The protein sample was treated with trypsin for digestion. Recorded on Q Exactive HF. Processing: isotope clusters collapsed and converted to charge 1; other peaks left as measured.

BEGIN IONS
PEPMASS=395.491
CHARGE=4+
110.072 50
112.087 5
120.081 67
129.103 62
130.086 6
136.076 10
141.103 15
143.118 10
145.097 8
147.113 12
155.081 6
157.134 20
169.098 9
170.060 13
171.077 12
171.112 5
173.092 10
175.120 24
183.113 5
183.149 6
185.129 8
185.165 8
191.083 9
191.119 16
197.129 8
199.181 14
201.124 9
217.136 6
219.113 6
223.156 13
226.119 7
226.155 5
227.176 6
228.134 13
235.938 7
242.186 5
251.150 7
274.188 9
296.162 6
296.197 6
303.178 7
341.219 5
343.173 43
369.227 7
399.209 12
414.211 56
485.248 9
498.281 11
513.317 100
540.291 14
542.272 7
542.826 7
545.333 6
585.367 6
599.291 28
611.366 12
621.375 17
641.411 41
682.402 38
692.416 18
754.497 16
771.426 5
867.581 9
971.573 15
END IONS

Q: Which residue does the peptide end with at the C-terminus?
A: Arginine, R.

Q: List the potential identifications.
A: RADAAGGLLIKPLAGR, 99%

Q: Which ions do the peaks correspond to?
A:
- 513.32: y5
- 414.21: b4
- 343.17: b3
- 641.41: y6
- 599.29: b7
- 175.12: y1
- 754.50: y7
- 228.13: int. GGL
- 485.25: b5
- 867.58: y8
- 303.18: y3
- 542.27: b6
- 341.22: int. GGLL
- 112.09: immonium R-NH3